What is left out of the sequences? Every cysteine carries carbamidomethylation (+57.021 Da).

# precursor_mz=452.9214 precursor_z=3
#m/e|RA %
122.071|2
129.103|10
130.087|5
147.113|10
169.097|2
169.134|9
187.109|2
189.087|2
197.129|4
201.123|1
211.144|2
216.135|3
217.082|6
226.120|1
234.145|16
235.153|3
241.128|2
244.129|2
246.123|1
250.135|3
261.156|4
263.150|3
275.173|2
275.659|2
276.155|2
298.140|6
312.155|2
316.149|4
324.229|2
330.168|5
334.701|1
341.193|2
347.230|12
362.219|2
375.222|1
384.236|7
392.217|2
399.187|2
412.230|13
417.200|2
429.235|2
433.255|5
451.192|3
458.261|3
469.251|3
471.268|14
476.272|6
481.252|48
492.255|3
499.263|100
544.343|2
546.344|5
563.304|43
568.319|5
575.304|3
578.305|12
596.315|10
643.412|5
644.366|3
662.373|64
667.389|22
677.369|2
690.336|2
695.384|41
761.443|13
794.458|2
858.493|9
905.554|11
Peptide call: RPSASPVVSELSK
Chance of being right: 99%
Chemical formula: C58H101N17O20 | Calculated mass: 1355.7409 Da | Precursor mass error: +1.1 ppm | Matched intensity: 87% | Backbone bonds with an ion: 10 of 12 | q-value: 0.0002 | Source protein: M-phase phosphoprotein 6 (LOC113501013, A0A7E5WBI9) | Protein positions: 121-133 | Precursor neutral mass: 1355.742 Da | Residues the ladder does not order: R1-S3
Fragment matches: y1-18 (129.103) | y1-17 (130.087) | y1 (147.113) | VS-18 internal (169.097) | PV-28 internal (169.134) | VS internal (187.109) | SE-28 internal (189.087) | PV internal (197.129) | LS internal (201.123) | y2-18 (216.135) | SE internal (217.082) | y2 (234.145) | b5-18^2+ (241.128) | b5^2+ (250.135) | VSE-18 internal (298.140) | SEL-18 internal (312.155) | VSE internal (316.149) | SEL internal (330.168) | b3 (341.193) | y3 (347.230) | a4 (384.236) | b4 (412.230) | SELS internal (417.200) | VSEL internal (429.235) | y4-18 (458.261) | a5 (471.268) | y4 (476.272) | b5-18 (481.252) | b5 (499.263) | y5 (563.304) | a6 (568.319) | b6-18 (578.305) | b6 (596.315) | y6-18 (644.366) | y6 (662.373) | a7 (667.389) | b7-18 (677.369) | b7 (695.384) | y7 (761.443) | b8 (794.458) | y8 (858.493)

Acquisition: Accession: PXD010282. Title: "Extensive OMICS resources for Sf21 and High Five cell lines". Species listed for the study: Spodoptera frugiperda and Trichoplusia ni. Sample details: strain: High Five; material: cells; extract: tryptic peptides, high pH reversed-phase prefractionated; method: MaxQuant Andromeda peak list, HCD FTMS. The proteins had been digested by trypsin. The peak lists were processed by MaxQuant, which moves fragments of known charge to their 1+ m/z.